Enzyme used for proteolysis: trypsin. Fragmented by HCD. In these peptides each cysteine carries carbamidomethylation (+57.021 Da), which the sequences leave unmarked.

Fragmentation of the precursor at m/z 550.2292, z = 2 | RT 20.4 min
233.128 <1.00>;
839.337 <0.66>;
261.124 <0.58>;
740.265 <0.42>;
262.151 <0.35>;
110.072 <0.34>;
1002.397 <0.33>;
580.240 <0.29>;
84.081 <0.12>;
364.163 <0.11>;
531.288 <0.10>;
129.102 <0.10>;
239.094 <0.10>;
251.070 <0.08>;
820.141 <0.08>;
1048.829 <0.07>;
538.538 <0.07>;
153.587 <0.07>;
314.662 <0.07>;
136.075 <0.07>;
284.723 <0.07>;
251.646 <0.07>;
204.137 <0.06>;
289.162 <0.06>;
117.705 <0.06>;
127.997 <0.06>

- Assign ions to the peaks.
  - imm K-NH3, 84.081
- y1-H2O, 129.102
- imm Y, 136.075
- y2, 204.137
- a2, 233.128
- b2, 261.124
- y3, 364.163
- y5, 580.240
- y6, 740.265
- y7, 839.337
- y8, 1002.397

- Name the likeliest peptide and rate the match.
  PYVCSECGK
Posterior probability: 85%

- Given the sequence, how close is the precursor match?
  Using the theoretical m/z of 550.2310, one obtains an error of -3.2 ppm.

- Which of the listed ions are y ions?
  y2, y3, y5, y6, y7 and y8.